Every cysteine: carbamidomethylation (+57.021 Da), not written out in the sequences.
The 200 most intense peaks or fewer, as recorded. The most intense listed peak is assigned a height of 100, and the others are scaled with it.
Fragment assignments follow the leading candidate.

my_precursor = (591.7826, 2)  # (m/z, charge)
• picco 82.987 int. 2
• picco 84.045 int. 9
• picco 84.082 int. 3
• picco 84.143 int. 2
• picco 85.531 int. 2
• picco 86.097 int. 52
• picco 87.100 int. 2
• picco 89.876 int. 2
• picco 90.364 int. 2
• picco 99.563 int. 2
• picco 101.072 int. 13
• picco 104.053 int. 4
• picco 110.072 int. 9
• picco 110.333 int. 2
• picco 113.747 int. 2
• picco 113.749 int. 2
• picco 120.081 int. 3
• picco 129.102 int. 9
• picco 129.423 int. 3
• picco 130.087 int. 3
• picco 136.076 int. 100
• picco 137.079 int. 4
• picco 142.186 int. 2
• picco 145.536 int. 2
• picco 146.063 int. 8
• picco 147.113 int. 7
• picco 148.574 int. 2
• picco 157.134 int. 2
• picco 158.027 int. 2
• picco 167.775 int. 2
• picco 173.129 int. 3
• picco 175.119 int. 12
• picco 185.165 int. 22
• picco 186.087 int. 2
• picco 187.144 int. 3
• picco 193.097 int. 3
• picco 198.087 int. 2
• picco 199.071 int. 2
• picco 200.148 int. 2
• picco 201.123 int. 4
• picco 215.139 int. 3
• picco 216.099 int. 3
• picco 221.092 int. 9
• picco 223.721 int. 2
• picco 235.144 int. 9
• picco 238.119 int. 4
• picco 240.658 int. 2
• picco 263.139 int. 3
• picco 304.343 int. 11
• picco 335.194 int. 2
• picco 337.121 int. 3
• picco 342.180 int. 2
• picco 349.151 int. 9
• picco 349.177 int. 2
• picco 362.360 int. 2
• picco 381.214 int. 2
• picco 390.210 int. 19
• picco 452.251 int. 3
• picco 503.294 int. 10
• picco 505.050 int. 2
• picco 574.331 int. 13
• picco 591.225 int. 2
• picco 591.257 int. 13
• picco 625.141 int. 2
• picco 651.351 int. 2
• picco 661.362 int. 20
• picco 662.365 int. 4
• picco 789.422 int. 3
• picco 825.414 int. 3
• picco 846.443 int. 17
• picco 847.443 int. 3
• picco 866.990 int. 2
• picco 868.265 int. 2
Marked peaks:
- imm Q-NH3, 84.045
- imm L/I, 86.097
- imm L/I iso1, 87.100
- imm Q, 101.072
- imm M, 104.053
- imm Y, 136.076
- imm Y iso1, 137.079
- a1, 146.063
- internal LS-CO, 173.129
- y1, 175.119
- internal GQ, 186.087
- internal YG-CO, 193.097
- internal QS-H2O, 198.087
- internal LS, 201.123
- internal QS, 216.099
- internal YG, 221.092
- b2, 337.121
- internal YGQ, 349.151
- y3, 390.210
- y4, 503.294
- y5, 574.331
- y6, 661.362
- y6 iso1, 662.365
- y7, 789.422
- y8, 846.443
- y8 iso1, 847.443
Best match: [Acetyl]-MYGQSALSQR, probability 0.99
PTMs: acetylation on the N-terminus
Elemental formula: C49H79N15O17S
Calculated monoisotopic mass: 1181.5499 Da
Precursor mass error: +0.6 ppm
Explained intensity: 66%
Bond coverage: 7 of 9
Order taken from the database: M1-Y2, S8-Q9

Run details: Digestion: trypsin. Measurements were performed with Q Exactive as the instrument.